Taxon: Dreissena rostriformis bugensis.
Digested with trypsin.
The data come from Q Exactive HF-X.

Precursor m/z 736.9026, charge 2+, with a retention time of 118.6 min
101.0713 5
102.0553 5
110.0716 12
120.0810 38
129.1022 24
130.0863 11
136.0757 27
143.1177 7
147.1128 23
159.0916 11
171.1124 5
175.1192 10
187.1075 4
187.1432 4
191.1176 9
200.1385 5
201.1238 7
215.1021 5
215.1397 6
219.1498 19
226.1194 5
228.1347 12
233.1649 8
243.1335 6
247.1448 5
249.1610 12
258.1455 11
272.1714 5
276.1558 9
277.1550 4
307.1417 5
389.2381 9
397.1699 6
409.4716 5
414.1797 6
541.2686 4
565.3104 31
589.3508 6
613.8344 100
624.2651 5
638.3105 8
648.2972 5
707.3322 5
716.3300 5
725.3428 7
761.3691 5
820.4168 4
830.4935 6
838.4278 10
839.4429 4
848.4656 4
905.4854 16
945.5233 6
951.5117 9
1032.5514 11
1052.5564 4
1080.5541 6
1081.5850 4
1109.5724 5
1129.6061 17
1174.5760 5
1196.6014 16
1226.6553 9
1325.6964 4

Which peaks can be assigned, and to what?
147.11: y1 +K
276.16: y2 +E
389.24: y3 +L
589.35: y5 +SI
830.49: y7 +LQ
945.52: y8 +D
1032.55: y9 +S
1129.61: y10 +P
565.31: y10^2
1226.66: y11 +P
613.83: y11^2
247.14: b2 +FV
129.10: y1-H2O
130.09: y1-NH3
258.15: y2-H2O
219.15: a2
201.12: int. SI
215.14: int. LE-CO
243.13: int. LE
397.17: int. PPSD
638.31: int. PPSDLQ
101.07: immonium Q
102.06: immonium E
120.08: immonium F

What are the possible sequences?
* FVPPSDLQSILEK | high
Probably co-isolated: IYSGFGGQIDFIR, 2+, precursor 736.88. Ions: y1 175.12, b2 277.16, y7 848.47, y8 905.49, y9 1052.56, y10 1109.57, y11 1196.60